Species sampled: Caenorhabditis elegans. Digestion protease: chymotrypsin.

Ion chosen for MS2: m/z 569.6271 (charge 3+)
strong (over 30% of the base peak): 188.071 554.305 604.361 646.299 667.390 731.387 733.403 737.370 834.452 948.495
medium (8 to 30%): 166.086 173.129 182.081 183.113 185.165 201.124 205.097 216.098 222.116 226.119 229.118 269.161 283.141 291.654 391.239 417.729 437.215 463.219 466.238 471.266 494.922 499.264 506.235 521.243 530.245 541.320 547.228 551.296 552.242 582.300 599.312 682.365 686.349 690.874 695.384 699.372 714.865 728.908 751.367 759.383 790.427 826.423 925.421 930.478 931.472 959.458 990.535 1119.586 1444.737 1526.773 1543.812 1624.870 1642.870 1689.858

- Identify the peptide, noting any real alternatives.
  VERNM(+15.99)INTEGRKML
Match probability: 0.99

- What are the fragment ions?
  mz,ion
201.124,a2
229.118,b2
391.239,y3
417.729,y7++
437.215,b7++
466.238,y8-NH3++
471.266,a4
499.264,b4
547.228,int. ERNM(+15.99)
582.300,b5-CH4SO
604.361,y5
646.299,b5
695.384,b6-CH4SO
731.387,a6
733.403,y6
759.383,b6
834.452,y7
930.478,y8-H2O
931.472,y8-NH3
948.495,y8
1444.737,b12
1543.812,y13-CH4SO

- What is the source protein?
  Synaptonemal complex protein 4 (syp-4, Q9N5K3), residues 31 to 44.

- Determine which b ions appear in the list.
  b2, b4, b5, b6, b7 and b12.

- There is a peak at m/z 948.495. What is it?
  m/z 948.495 is assigned as y8, that is, the last 8 residues (NTEGRKML), charge 1+.